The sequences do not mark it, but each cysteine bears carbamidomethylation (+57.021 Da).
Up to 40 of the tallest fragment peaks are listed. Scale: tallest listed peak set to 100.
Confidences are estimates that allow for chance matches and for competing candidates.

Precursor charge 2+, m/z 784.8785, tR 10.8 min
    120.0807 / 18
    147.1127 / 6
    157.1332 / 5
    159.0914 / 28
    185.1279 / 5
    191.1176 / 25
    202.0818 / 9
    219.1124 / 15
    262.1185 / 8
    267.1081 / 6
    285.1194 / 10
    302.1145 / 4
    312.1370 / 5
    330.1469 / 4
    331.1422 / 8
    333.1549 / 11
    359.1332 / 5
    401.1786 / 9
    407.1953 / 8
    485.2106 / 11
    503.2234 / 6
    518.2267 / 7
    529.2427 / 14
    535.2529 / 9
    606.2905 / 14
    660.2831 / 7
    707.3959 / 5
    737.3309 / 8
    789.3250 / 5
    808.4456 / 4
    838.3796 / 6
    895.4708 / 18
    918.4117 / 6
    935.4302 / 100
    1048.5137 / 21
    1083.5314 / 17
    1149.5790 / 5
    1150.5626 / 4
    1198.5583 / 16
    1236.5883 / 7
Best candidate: AFNSTLPTMAQMEK, probability 0.99
Calculated mass: 1567.7375 Da
Precursor error: +3.2 ppm
Backbone bonds with an ion: 10 of 13
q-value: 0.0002
Observed mass: 1567.742 Da
Fragment ions: 935.4302 = y8, 191.1176 = a2, 1048.5137 = y9, 120.0807 = Imm-F, 219.1124 = b2, 529.2427 = internal PTMAQ, 606.2905 = y5, 333.1549 = b3, 535.2529 = y4, 202.0818 = internal NS, 331.1422 = internal MAQ, 262.1185 = internal FN, 737.3309 = y6, 407.1953 = y3, 518.2267 = y4-NH3, 660.2831 = internal PTMAQM, 1236.5883 = y11, 838.3796 = y7, 503.2234 = b5-H2O, 147.1127 = y1, 918.4117 = y8-NH3, 312.1370 = internal PTM-H2O, 330.1469 = internal PTM

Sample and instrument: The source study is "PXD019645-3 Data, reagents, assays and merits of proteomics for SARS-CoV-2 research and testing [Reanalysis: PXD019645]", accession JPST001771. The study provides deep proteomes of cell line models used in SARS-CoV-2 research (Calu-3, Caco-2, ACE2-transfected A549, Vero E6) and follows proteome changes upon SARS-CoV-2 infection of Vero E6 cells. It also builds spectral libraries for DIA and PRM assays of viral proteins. Conditions of this sample: material: cells. The peptides result from digestion with trypsin. The mass spectrometer used for acquisition was Orbitrap Fusion Lumos.